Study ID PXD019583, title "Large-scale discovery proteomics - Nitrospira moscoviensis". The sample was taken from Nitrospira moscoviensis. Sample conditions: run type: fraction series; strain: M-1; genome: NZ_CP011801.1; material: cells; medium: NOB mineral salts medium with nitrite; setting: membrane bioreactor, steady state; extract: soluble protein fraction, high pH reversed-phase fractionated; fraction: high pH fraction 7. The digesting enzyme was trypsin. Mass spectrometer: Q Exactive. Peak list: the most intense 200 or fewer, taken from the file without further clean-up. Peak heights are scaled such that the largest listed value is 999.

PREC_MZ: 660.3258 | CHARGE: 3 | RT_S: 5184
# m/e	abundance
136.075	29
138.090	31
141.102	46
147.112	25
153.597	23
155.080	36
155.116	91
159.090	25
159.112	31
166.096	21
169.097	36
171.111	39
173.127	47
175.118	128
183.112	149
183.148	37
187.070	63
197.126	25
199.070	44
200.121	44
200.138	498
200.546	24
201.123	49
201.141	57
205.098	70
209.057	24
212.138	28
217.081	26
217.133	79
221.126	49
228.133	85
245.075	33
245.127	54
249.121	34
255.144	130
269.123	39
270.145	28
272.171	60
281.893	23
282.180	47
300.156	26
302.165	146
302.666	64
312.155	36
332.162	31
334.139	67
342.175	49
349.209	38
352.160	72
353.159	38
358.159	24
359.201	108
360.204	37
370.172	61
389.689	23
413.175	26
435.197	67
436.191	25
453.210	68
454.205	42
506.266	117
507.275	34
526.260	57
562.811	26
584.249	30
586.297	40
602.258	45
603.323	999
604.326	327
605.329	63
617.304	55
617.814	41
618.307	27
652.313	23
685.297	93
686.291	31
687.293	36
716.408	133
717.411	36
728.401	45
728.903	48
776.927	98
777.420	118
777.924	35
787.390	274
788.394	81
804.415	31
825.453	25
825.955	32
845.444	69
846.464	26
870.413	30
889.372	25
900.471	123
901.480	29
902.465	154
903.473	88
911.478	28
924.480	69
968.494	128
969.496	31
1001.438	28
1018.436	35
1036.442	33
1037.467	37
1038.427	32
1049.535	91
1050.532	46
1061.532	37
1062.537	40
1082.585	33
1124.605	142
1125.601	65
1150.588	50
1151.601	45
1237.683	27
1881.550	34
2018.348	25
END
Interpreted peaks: 175.118 = y1 +R | 272.171 = y2 +P | 359.201 = y3 +S | 506.266 = y4 +F | 603.323 = y5 +P | 302.165 = y5(2+) | 716.408 = y6 +I | 845.444 = y7 +E | 902.465 = y8 +G | 1049.535 = y9 +F | 1150.588 = y10 +T | 228.133 = b2 +NL | 255.144 = y2-17 | 342.175 = y3-17 | 245.127 = y4-17(2+) | 586.297 = y5-17 | 200.138 = a2 | 155.080 = internal PG | 187.070 = internal GE | 205.098 = internal FG | 221.126 = internal TF-28 | 249.121 = internal TF | 269.123 = internal PGGG | 300.156 = internal GEI | 334.139 = internal TTM | 370.172 = internal PGGGT | 201.141 = a2+i | 302.666 = y5(2+)+i | 360.204 = y3+i | 604.326 = y5+i | 605.329 = y5+2i | 717.411 = y6+i | 903.473 = y8+i | 1050.532 = y9+i | 1151.601 = y10+i
Proposed peptide: NLPGGGTTMTFGEIPFSPR
Confidence in the match: confident
Modifications: none
Share of listed intensity explained: 51%
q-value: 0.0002
From protein: Negative regulator of genetic competence ClpC/MecB (clpC, A0A0K2GD33)
Position in protein: 66-84
Precursor neutral mass: 1977.956 Da
Probably co-isolated: RISSVEDLIGGGFSTLTTK (3+), giving 147.112 = y1 | 349.209 = y3 | 787.390 = b7 | 900.471 = b8 | 911.478 = y9 | 968.494 = y10